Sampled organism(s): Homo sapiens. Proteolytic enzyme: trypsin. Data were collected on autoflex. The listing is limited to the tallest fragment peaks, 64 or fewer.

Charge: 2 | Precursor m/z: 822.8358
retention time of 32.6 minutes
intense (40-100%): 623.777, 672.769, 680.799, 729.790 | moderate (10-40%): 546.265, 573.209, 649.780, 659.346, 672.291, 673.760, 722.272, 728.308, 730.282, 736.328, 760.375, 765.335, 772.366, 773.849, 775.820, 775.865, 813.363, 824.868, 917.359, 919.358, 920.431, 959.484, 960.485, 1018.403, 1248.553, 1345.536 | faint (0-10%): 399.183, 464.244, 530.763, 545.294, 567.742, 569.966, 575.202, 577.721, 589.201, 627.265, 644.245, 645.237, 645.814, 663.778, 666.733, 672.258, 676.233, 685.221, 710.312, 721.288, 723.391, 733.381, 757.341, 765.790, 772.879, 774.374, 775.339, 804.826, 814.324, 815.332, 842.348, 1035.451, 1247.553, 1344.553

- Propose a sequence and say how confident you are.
  SVNPNDTC(+57.02)LAS(+79.97)C(+57.02)VK, 99%

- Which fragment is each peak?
  546.265 y5-98; 573.209 y4; 623.777 y11-98^2; 627.265 b6; 644.245 y5; 659.346 y6-98; 672.769 y11^2; 680.799 y12-98^2; 710.312 b7-18; 721.288 y12-17^2; 728.308 b7; 729.790 y12^2; 757.341 y6; 773.849 p-98^2; 814.324 p-17^2; 917.359 y7; 920.431 y8-98; 1018.403 y8; 1035.451 y9-98

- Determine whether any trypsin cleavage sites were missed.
  No site was missed.

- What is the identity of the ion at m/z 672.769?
  The ion observed at m/z 672.769 is y11^2. It represents the last 11 residues (PNDTCLASCVK), charge 2+.

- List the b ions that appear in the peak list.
  b6 and b7.

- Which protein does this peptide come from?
  Tetraspanin-13 (TSPAN13, O95857), residues 133 to 146.